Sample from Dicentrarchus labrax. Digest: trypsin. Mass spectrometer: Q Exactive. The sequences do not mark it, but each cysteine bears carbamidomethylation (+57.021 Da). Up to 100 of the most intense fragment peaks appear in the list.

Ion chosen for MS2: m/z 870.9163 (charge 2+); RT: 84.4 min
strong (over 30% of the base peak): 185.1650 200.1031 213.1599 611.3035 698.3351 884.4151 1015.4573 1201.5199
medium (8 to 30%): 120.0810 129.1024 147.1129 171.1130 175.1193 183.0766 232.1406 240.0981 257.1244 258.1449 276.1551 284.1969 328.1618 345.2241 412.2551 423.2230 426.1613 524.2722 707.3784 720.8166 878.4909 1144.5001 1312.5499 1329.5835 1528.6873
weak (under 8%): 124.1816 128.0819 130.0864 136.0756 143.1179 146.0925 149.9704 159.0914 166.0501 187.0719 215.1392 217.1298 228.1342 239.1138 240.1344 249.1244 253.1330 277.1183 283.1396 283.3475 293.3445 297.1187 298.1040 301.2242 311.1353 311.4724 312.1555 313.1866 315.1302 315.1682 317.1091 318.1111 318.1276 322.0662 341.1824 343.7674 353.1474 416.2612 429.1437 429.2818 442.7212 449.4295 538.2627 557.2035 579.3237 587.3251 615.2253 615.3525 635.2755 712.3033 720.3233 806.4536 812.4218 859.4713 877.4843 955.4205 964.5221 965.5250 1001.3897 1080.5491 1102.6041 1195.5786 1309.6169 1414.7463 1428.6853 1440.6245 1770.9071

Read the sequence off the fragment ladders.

From precursor m/z 870.9163 and charge 2+, the neutral mass comes to 1739.818 Da.

Start at 19.018 (water plus a proton) and follow the y series from the C-terminus:
y1 147.1129: +128.0951 = K
y2 276.1551: +129.0422 = E
y3 423.2230: +147.0679 = F
y4 524.2722: +101.0492 = T
y5 611.3035: +87.0313 = S
y6 698.3351: +87.0316 = S
y7 884.4151: +186.0800 = W
y8 1015.4573: +131.0422 = M
y9 1144.5001: +129.0428 = E
y10 1201.5199: +57.0198 = G
y11 1329.5835: +128.0636 = Q
y13 1528.6873: +199.1038 = tentatively A + Q, order unknown
Last y ion to whole peptide (MH+): 212.14 = tentatively L/I + V, order unknown

b series, reading in from the N-terminus, initial value a proton (1.007):
b2 213.1599: +212.1526 = tentatively L/I + V, order unknown
b3 284.1969: +71.0370 = A
b4 412.2551: +128.0582 = Q

So far the sequence reads [212.1526 Da]AQQGEMWSSTFEK, with masses in place of the unread parts.

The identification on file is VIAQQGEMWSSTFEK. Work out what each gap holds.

- VI: calculated 212.152, observed 212.1526
Total: 1739.819 Da calculated, 1739.818 Da from the precursor.

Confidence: almost certain
Annotated peaks:
147.11 → y1
276.16 → y2
423.22 → y3
524.27 → y4
611.30 → y5
698.34 → y6
884.42 → y7
1015.46 → y8
1144.50 → y9
1201.52 → y10
1329.58 → y11
1528.69 → y13
213.16 → b2
284.20 → b3
412.26 → b4
129.10 → y1-H2O
130.09 → y1-NH3
258.14 → y2-H2O
1312.55 → y11-NH3
720.32 → y12-H2O 2+
579.32 → b6-H2O
185.17 → a2
187.07 → internal GE
200.10 → internal AQ
249.12 → internal TF
257.12 → internal QQ
277.12 → internal FE
297.12 → internal QGE-H2O
313.19 → internal IAQ
315.13 → internal QGE
318.11 → internal GEM
318.13 → internal MW
328.16 → internal AQQ
120.08 → Imm-F
159.09 → Imm-W